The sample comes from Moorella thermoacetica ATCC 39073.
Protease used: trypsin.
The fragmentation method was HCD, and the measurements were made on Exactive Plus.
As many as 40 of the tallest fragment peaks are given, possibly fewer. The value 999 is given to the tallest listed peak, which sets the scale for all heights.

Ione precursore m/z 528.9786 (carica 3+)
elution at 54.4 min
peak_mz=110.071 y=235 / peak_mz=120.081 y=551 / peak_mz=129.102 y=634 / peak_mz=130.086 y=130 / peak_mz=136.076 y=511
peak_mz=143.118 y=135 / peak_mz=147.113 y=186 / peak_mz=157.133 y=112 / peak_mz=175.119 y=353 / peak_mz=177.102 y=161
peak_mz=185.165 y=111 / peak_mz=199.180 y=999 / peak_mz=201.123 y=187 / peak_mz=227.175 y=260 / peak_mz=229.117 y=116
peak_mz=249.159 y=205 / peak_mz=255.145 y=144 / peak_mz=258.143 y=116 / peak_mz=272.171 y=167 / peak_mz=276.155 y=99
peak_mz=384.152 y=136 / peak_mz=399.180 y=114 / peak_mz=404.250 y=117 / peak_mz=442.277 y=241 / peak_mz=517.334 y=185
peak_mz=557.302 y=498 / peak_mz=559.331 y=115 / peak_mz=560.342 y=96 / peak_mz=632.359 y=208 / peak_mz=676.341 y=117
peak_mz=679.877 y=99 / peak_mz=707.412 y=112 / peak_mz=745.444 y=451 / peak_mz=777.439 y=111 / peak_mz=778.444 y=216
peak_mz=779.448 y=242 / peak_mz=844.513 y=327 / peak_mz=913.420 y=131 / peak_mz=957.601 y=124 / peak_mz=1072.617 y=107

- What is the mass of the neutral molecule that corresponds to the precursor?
  1583.914 Da, calculated as (m/z − 1.00728) × 3.

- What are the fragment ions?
  199.18 is a2+, 129.10 is y1-H2O+, 745.44 is y6+, 844.51 is y7+, 227.18 is b2+, 632.36 is y5+, 147.11 is y1+, 517.33 is y4+, 130.09 is y1-NH3+, 957.60 is y8+, 404.25 is y3+, 258.14 is y2-H2O+, 1072.62 is y9+, 276.16 is y2+, 679.88 is y13++

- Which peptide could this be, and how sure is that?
  * LIAGGTDLVIDLKEK	near certain